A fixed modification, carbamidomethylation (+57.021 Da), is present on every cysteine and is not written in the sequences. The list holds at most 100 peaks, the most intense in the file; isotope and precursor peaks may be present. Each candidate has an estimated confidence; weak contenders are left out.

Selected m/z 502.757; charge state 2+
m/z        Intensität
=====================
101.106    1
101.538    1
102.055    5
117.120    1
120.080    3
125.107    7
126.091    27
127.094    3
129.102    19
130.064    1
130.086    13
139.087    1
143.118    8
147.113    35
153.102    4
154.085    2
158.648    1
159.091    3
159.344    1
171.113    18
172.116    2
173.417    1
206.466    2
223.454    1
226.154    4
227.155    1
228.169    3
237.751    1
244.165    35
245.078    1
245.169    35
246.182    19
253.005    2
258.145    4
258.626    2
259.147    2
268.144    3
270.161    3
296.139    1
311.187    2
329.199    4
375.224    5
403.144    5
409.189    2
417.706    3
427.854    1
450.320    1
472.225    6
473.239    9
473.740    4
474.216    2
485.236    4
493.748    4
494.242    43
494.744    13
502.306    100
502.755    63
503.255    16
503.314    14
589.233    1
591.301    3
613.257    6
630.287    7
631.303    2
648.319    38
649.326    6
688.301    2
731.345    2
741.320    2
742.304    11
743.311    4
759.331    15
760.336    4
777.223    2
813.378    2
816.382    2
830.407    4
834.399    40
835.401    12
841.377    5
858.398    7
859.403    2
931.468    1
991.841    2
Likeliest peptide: [+42.0106]-KWGTDEVK (secure)
Chemical formula: C45H69N11O15; Calculated monoisotopic mass: 1003.4975 Da; Protein: Annexin A4 (ANXA4, P09525); Species: Homo sapiens; Measured neutral mass: 1003.499 Da; Residues whose order the peaks leave open: T4-D5
Peak identities:
502.755	prec++
494.242	prec-NH3++
834.399	y7
648.319	y6
147.113	y1
246.182	y2
129.102	y1-H2O
171.113	b1
503.255	prec++ isotope
759.331	b6
494.744	prec-NH3++ isotope
130.086	y1-NH3
835.401	y7 isotope
742.304	b6-NH3
143.118	a1
858.398	b7
630.287	b5
613.257	b5-NH3
649.326	y6 isotope
102.055	imm(E)
375.224	y3
403.144	int(GTDE)
841.377	b7-NH3
743.311	b6-NH3 isotope
329.199	a2
493.748	prec-H2O++
830.407	a7
760.336	b6 isotope
159.091	imm(W)
417.706	y7++
591.301	y5
228.169	y2-H2O
741.320	b6-H2O
859.403	b7 isotope
172.116	b1 isotope
409.189	y7-NH3++
816.382	y7-H2O
245.078	int(DE)
101.106	imm(K)

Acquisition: Origin (species): Homo sapiens. Digestion: trypsin. Fragmentation mode: HCD.